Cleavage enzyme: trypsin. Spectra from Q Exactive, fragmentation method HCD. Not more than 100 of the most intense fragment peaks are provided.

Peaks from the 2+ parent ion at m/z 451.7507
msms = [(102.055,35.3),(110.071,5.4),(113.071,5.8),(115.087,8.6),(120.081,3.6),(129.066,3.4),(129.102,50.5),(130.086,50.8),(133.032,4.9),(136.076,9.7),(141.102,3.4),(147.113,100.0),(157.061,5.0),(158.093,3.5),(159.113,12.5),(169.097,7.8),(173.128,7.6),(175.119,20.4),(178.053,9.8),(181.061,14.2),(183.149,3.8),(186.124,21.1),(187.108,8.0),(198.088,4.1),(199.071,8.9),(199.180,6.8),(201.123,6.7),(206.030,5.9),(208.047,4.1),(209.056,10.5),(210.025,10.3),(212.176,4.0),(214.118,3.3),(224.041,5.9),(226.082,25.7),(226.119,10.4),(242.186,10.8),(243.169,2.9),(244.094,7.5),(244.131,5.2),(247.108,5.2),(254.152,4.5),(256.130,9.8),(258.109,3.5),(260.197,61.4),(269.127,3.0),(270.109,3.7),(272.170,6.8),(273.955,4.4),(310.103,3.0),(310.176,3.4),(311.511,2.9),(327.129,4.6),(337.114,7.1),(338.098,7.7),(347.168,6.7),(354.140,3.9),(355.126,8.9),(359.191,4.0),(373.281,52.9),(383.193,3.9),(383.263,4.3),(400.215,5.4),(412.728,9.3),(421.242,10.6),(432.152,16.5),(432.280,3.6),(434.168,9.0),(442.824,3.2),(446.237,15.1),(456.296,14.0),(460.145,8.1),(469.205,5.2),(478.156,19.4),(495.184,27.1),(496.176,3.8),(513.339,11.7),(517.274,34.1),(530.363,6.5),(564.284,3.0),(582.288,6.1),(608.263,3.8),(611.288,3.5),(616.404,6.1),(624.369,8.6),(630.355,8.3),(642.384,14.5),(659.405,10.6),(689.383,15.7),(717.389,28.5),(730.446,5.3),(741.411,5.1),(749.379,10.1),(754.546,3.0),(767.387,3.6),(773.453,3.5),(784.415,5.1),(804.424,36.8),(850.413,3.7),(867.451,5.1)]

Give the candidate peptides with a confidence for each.
ENER[Deamidated]LLK
How sure: high, 90%
Not ruled out: none found

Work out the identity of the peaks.
102.055 a1
129.102 y1-18
130.086 y1-17
147.113 y1
226.082 b2-18
242.186 y2-18
243.169 y2-17
244.094 b2
260.197 y2
355.126 b3-18
373.281 y3
513.339 y4-17
530.363 y4
642.384 y5-17
659.405 y5
773.453 y6

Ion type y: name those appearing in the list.
y1, y2, y3, y4, y5 and y6.